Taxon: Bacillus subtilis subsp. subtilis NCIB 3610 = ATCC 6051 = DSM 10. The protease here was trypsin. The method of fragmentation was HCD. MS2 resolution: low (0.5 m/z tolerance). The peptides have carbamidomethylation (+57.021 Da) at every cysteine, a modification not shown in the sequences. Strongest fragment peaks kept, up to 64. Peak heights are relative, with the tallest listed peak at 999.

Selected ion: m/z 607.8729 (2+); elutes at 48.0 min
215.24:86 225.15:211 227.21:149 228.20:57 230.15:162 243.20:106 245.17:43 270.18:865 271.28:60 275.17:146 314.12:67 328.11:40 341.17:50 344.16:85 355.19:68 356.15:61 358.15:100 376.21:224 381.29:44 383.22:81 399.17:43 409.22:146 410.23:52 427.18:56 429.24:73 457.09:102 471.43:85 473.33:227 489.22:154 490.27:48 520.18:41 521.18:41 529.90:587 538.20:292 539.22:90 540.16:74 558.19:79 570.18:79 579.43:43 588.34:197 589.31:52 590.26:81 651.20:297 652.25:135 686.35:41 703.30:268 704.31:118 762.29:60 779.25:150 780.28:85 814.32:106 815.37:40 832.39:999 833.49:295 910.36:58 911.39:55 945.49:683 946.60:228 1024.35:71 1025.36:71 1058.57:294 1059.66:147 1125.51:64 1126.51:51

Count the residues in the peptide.
Peptide length = 11 residues.

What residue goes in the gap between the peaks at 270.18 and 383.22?
The peaks are 113.04 apart, matching leucine or isoleucine (L/I) with residue mass 113.08.

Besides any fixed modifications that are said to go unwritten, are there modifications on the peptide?
None.

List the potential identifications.
GVLIEDVLTKK (prob. 99%)

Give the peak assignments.
275.17: y2
376.21: y3
489.22: y4
588.34: y5
703.30: y6
832.39: y7
945.49: y8
473.33: y8(2+)
1058.57: y9
529.90: y9(2+)
579.43: y10(2+)
270.18: b3
383.22: b4
358.15: y3-H2O
686.35: y6-NH3
355.19: a4
490.27: y4 M+1
589.31: y5 M+1
704.31: y6 M+1
833.49: y7 M+1
946.60: y8 M+1
1059.66: y9 M+1